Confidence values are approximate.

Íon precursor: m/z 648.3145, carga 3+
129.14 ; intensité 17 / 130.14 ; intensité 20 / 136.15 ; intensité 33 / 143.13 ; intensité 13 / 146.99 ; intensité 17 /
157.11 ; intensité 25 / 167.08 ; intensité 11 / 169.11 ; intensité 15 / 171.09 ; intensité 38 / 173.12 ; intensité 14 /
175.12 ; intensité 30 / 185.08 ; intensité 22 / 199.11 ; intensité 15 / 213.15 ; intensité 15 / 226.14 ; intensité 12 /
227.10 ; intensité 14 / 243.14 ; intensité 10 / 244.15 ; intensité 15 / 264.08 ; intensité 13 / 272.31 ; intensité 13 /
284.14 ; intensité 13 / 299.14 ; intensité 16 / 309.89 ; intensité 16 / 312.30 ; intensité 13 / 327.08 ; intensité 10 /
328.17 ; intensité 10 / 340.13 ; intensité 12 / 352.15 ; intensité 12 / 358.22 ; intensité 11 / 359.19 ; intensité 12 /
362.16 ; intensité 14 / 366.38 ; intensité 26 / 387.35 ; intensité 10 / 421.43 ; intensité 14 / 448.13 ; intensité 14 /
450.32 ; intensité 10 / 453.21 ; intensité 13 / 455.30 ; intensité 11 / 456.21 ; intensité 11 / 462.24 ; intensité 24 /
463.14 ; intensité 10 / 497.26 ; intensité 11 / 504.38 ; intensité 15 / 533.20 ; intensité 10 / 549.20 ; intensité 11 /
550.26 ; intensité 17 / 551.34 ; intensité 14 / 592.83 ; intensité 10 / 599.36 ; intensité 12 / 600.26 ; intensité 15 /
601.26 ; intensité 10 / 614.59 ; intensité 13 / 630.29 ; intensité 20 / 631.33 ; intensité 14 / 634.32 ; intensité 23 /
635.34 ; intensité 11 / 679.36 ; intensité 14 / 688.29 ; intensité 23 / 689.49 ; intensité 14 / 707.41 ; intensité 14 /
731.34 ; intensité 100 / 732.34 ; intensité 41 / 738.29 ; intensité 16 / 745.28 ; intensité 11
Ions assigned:
a2 143.13
y1-H2O 157.11
b2 171.09
y1 175.12
b3 284.14
y3-NH3 358.22
y4 462.24
y4 M+1 463.14
y10++ 549.20
y6 634.32
y6 M+1 635.34
y7 731.34
y7 M+1 732.34
y14++ 738.29
First choice: VALPSPPSPS(+79.97)AQPGDSSLR, 45% or VALPS(+79.97)PPSPSAQPGDSSLR, 30% or VALPSPPS(+79.97)PSAQPGDSSLR, 25%
Source protein: VPS10 domain-containing receptor SorCS1 (Sorcs1, Q9JLC4)
Protein positions: 1125-1143
Taxon: Mus musculus
Measured neutral mass: 1941.922 Da

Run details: Organism(s): Mus musculus. The data come from Orbitrap Fusion Lumos. Fragment m/z values are accurate only to about 0.5.